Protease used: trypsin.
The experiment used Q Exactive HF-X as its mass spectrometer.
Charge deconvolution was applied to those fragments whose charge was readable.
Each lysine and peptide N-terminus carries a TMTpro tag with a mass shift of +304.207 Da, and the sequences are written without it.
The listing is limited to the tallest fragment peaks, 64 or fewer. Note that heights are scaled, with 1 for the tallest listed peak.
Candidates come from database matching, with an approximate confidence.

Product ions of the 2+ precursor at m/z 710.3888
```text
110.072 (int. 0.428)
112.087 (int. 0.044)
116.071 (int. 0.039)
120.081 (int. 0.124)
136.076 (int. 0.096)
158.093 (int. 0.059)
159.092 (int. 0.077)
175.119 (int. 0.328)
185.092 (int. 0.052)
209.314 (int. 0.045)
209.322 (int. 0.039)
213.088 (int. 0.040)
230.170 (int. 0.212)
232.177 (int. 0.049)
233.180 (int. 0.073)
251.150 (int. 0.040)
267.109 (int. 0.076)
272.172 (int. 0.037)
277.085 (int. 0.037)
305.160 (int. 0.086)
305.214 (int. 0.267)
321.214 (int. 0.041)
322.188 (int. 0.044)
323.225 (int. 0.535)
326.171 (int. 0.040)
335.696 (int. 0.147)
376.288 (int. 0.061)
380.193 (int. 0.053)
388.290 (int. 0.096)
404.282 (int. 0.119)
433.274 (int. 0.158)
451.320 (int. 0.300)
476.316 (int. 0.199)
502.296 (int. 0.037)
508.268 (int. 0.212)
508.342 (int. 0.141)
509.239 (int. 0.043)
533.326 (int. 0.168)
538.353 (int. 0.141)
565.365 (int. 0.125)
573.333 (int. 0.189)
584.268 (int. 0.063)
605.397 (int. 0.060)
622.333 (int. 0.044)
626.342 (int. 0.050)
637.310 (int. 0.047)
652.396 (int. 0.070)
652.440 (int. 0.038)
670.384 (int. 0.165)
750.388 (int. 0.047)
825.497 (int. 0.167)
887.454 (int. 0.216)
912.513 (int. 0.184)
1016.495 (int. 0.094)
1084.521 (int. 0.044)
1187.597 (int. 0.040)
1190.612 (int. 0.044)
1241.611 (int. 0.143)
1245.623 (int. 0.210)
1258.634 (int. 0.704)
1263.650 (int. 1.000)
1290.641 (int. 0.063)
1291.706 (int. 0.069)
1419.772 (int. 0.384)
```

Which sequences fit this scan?
VEHIEWFR
Estimated confidence: very high, 99%

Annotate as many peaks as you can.
imm(H) 110.072
imm(R-NH3) 112.087
imm(F) 120.081
y1-NH3 158.093
imm(W) 159.092
y1 175.119
y2-NH3 305.160
tag ion 305.214
y2 322.188
a1 376.288
EHI internal 380.193
b1 404.282
y3 508.268
EHIE internal 509.239
b2 533.326
y4 637.310
b3 670.384
y5 750.388
y6 887.454
b5 912.513
y7 1016.495
precursor 1419.772

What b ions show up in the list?
b1, b2, b3 and b5.

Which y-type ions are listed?
y1, y2, y3, y4, y5, y6 and y7.